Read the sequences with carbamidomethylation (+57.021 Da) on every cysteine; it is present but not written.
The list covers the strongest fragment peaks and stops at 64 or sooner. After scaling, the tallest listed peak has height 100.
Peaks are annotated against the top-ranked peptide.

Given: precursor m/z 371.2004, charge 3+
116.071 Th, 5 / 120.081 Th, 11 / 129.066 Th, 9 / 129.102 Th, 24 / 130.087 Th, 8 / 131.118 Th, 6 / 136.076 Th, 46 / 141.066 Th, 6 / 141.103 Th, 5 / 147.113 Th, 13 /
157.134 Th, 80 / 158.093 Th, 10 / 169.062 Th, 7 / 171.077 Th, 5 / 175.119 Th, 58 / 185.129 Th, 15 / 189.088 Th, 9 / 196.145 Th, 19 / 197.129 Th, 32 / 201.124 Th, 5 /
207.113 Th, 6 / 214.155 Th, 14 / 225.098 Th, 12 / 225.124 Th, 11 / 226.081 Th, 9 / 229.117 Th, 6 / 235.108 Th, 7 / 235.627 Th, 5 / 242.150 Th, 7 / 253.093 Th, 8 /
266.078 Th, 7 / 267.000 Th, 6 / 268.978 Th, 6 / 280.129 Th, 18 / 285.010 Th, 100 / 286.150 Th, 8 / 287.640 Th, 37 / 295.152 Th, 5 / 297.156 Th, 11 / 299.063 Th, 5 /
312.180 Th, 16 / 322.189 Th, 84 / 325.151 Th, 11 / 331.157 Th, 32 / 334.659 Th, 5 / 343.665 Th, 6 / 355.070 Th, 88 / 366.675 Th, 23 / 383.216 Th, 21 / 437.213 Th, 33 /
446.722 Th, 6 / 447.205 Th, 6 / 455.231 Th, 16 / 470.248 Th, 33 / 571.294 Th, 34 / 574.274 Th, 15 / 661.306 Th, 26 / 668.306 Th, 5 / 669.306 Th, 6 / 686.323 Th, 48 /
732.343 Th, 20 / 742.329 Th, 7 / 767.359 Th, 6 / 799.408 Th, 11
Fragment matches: y1 +R at 175.119, y2 +H at 312.180, y3 +A at 383.216, y4 +S at 470.248, y4 2+ at 235.627, y5 +T at 571.294, y5 2+ at 286.150, y6 +D at 686.323, y6 2+ at 343.665, y7 +L at 799.408, b2 +AL at 185.129, y1-NH3 at 158.093, y2-NH3 at 295.152, y6-H2O at 668.306, y6-H2O 2+ at 334.659, y8-H2O 2+ at 455.231, a2 at 157.134
Matches: {"ALQLDTSAHR": "99%"}
Modifications: none
Calculated mass: 1110.5782 Da
Mass error: +1.1 ppm
Matched intensity: 31%
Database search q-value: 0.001
Measured neutral mass: 1110.579 Da
Specificity: one end was not made by the enzyme
Order not shown by the fragments: A1-L2

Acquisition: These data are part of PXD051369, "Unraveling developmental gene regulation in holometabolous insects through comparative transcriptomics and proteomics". The sample originates from Bombyx mori. Conditions of this sample: material: whole animal; time: egg, freshly laid (white); stage: egg. The digesting enzyme was trypsin. Spectra were acquired by HCD fragmentation; the instrument was Orbitrap Exploris 480.